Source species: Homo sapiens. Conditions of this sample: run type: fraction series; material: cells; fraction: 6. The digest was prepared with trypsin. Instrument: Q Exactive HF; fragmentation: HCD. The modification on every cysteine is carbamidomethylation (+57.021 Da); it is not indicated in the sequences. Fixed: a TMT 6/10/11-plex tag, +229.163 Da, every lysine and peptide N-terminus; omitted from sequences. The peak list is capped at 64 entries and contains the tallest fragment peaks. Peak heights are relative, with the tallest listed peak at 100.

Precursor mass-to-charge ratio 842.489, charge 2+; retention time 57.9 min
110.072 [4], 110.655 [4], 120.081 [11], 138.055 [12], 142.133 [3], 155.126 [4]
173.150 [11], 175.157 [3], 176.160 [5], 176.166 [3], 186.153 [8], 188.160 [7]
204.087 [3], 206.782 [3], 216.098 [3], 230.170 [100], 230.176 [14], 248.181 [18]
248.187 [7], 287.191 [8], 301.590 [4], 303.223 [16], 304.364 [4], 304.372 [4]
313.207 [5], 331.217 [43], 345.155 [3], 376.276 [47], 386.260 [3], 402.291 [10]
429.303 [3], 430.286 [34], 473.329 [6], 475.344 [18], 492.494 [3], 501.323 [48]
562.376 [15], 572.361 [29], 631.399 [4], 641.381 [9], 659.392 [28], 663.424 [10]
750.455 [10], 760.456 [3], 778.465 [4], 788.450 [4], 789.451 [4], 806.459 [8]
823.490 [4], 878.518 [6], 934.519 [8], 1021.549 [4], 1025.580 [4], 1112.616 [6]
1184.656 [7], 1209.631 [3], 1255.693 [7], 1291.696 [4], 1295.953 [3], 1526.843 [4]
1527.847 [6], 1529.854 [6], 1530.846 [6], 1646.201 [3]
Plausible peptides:
- TVAASFQSTSVK	near certain
Molecular formula: C69[13C]8H128N16[15N]2O23
Matched intensity: 70%
Bonds covered: 11 of 11
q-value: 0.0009
Source protein: LIM domain and actin-binding protein 1 (LIMA1, Q9UHB6)
Location: 592-603
Taxon: Homo sapiens
Specificity: one end was not made by the enzyme
Stretches of unproven order: none
Assigned peaks:
y(1) 376.276
y(2) 475.344
y(3) 562.376
y(4) 663.424
y(5) 750.455
y(6) 878.518
y(7) 1025.580
y(8) 1112.616
b(1) 331.217
b(2) 430.286
b(3) 501.323
b(4) 572.361
b(5) 659.392
b(6) 806.459
b(7) 934.519
b(8) 1021.549
b(10) 1209.631
b(5)-H2O 641.381
b(6)-H2O 788.450
a(1) 303.223
a(2) 402.291
a(3) 473.329
a(5) 631.399
a(6) 778.465
int. QS 216.098
imm F 120.081
cleaved tag 230.170